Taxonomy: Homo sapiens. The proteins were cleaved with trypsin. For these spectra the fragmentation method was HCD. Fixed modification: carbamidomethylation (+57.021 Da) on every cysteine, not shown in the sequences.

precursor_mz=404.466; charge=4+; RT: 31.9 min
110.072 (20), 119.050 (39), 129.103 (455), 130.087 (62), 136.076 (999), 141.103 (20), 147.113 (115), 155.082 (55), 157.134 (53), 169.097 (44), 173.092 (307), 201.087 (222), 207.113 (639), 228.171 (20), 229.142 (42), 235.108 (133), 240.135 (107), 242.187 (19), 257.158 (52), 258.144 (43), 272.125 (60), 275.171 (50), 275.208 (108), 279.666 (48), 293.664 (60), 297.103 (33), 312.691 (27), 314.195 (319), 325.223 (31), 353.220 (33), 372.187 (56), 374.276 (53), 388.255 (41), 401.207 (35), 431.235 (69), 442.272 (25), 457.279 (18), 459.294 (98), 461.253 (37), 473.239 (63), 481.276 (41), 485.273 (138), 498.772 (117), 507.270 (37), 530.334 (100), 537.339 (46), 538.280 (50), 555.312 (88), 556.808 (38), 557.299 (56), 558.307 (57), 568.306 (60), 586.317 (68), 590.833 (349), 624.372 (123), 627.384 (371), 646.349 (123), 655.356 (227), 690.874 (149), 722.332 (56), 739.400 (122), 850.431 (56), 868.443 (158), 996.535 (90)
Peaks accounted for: y1 147.113, y2 275.208, y3 374.276, y4 537.339, y5 624.372, y5 2+ 312.691, y6 739.400, y7 868.443, y8 996.535, y8 2+ 498.772, y9 2+ 555.312, y10 2+ 590.833, y11 2+ 655.356, y12 2+ 690.874, b2 235.108, y1-H2O 129.103, y1-NH3 130.087, y7-H2O 850.431, y11-H2O 2+ 646.349, a2 207.113, internal AE-CO 173.092, internal AE 201.087, internal VK 228.171, internal KE-H2O 240.135, internal LK 242.187, internal KE 258.144, internal AEA 272.125, imm Y 136.076
First choice: AYAEALKEN[+0.9840]SYVKK
ID confidence: firm
PTMs: deamidation on N9 | Chemical formula: C73H115N17O24 | Taxon: Homo sapiens | Measured neutral mass: 1613.835 Da | Order not shown by the fragments: A1-Y2